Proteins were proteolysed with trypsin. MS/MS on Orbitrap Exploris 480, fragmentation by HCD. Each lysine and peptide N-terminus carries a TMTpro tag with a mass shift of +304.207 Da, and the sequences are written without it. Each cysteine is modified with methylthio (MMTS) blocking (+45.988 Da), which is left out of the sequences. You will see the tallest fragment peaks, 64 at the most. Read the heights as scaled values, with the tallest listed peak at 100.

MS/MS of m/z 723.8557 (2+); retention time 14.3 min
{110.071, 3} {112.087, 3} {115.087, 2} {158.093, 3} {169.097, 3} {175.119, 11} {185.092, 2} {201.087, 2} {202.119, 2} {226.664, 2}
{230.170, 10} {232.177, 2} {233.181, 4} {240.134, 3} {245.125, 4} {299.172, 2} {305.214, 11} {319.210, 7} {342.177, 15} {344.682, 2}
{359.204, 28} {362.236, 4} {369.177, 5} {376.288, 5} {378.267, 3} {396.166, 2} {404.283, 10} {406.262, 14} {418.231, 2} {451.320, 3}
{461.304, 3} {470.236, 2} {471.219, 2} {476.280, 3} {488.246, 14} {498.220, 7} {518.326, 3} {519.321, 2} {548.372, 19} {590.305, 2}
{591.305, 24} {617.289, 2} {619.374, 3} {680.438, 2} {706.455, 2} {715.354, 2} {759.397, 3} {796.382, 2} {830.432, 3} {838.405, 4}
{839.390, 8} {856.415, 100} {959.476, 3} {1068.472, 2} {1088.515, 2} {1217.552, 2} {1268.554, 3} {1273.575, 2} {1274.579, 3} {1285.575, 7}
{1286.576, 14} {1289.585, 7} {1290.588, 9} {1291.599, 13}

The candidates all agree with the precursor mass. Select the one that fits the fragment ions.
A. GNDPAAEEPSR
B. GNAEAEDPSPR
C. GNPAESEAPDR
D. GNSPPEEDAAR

Option: A; peptide: GNDPAAEEPSR.

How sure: high, 99%
Ions assigned:
y1 175.12
y3 359.20
y4 488.25
y5 617.29
y8 856.42
b1 362.24
b2 476.28
b3 591.31
b5 759.40
b6 830.43
b7 959.48
b8 1088.52
y1-NH3 158.09
y2-NH3 245.13
y3-NH3 342.18
y4-H2O 470.24
y4-NH3 471.22
y8-H2O 838.41
y8-NH3 839.39
parent-NH3^2 715.35
internal PA 169.10
internal PS 185.09
internal AE 201.09
internal PAA 240.13
internal PAAE 369.18
internal PAAEE 498.22
immonium R-NH3 112.09
whole tag 305.21